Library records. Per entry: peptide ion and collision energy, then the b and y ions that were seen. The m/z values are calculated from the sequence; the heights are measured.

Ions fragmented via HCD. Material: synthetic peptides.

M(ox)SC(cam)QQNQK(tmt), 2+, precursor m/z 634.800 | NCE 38
    235.075, 280 b2
    376.276, 1000 y1
    395.105, 460 b3
    504.334, 570 y2
    618.377, 910 y3
    746.436, 580 y4
    874.494, 290 y5

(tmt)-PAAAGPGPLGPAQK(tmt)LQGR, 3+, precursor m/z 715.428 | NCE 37
    175.119, 260 y1
    232.140, 190 y2
    327.223, 40 b1
    360.199, 150 y3
    398.260, 510 b2
    415.774, 50 y5++
    469.297, 700 b3
    473.283, 150 y4
    479.803, 50 y6++
    515.322, 20 y7++
    540.334, 640 b4
    563.848, 450 y8++
    592.359, 530 y9++
    597.356, 980 b5
    648.901, 20 y10++
    694.409, 60 b6
    697.427, 380 y11++
    725.938, 110 y12++
    751.430, 1000 b7
    774.465, 490 y13++
    802.975, 560 y14++
    830.541, 80 y5
    836.501, 90 b14++
    838.494, 300 y15++
    874.012, 240 y16++
    893.043, 40 b15++
    909.531, 100 y17++
    957.072, 60 b16++
    961.567, 130 b9
    985.583, 140 b17++
    1018.588, 120 b10
    1029.637, 60 y7
    1126.689, 230 y8
    1183.711, 280 y9
    1296.795, 60 y10
    1393.848, 80 y11
    1450.869, 60 y12
    1547.922, 50 y13
    1604.943, 40 y14

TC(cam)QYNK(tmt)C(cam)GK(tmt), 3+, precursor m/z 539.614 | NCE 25
    262.086, 357 b2
    376.276, 107 y1
    390.144, 143 b3
    433.297, 268 y2
    475.797, 322 y4++
    512.758, 196 b6++
    532.818, 625 y5++
    553.208, 89 b4
    592.773, 54 b7++
    593.328, 482 y3
    614.350, 768 y6++
    667.250, 54 b5
    678.379, 1000 y7++

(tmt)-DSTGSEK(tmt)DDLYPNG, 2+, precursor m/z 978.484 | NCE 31
    190.082, 30 y2
    287.135, 320 y3
    345.197, 110 b1
    432.229, 30 b2
    450.198, 60 y4
    533.277, 30 b3
    582.319, 20 b7++
    590.298, 10 b4
    639.833, 250 b8++
    640.322, 100 y9++
    677.330, 10 b5
    697.346, 750 b9++
    753.888, 420 b10++
    806.373, 40 b6
    835.420, 1000 b11++
    883.946, 50 b12++
    940.968, 100 b13++
    1150.594, 10 y8
    1163.631, 10 b7
    1278.658, 20 b8
    1393.685, 50 b9
    1506.769, 30 b10
    1611.770, 10 y13
    1669.832, 50 b11

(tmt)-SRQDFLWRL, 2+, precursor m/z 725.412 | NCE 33
    288.203, 25 y2
    317.202, 12 b1
    358.698, 38 b4++
    432.232, 12 b5++
    473.303, 38 b2
    474.282, 25 y3
    488.774, 25 b6++
    581.814, 50 b7++
    587.366, 12 y4
    601.362, 25 b3
    659.865, 425 b8++
    716.389, 1000 b4
    734.435, 475 y5
    849.462, 25 y6
    863.457, 12 b5
    976.541, 38 b6
    977.520, 50 y7
    1162.621, 38 b7

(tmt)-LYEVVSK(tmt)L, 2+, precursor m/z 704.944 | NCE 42
    343.254, 790 b1
    489.360, 210 y2
    506.318, 340 b2
    576.392, 480 y3
    635.360, 1000 b3
    639.397, 40 b7++
    675.460, 310 y4
    734.429, 510 b4
    774.529, 180 y5
    833.497, 300 b5
    903.571, 120 y6
    920.529, 90 b6
    1066.635, 180 y7

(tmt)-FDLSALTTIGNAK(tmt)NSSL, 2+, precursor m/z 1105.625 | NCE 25
    377.239, 150 b1
    492.266, 680 b2
    605.350, 300 b3
    692.382, 200 b4
    763.419, 310 b5
    777.467, 140 y5
    848.504, 190 y6
    876.503, 580 b6
    896.024, 460 b13++
    953.046, 430 b14++
    962.547, 170 y7
    977.551, 330 b7
    996.562, 430 b15++
    1019.568, 1000 y8
    1040.078, 650 b16++
    1078.598, 260 b8
    1132.652, 270 y9
    1191.682, 530 b9
    1233.700, 370 y10
    1248.704, 170 b10
    1334.748, 410 y11
    1362.747, 80 b11
    1433.784, 90 b12
    1447.832, 250 y12
    1518.869, 120 y13
    1605.901, 150 y14

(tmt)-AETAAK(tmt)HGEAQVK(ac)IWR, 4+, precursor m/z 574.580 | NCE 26
    175.119, 140 y1
    361.198, 180 y2
    372.232, 120 y5++
    389.901, 130 b7+++
    408.908, 280 b8+++
    451.922, 830 b9+++
    474.282, 190 y3
    475.601, 530 b10+++
    515.818, 630 b6++
    518.288, 1000 b11+++
    536.301, 110 y8++
    551.310, 500 b12+++
    565.328, 90 y12+++
    584.348, 450 b7++
    608.012, 360 b13+++
    644.388, 450 y4
    645.707, 160 b14+++
    677.380, 120 b9++
    712.899, 280 b10++
    743.456, 460 y5
    776.928, 160 b11++
    871.515, 170 y6
    942.552, 200 y7
    1128.616, 80 y9

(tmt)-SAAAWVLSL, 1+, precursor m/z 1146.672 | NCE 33
    219.134, 10 y2
    317.202, 80 b1
    388.239, 190 b2
    431.286, 70 y4
    459.276, 440 b3
    530.314, 1000 b4
    688.403, 260 y6
    716.393, 980 b5
    815.461, 840 b6
    928.545, 360 b7
    1015.577, 120 b8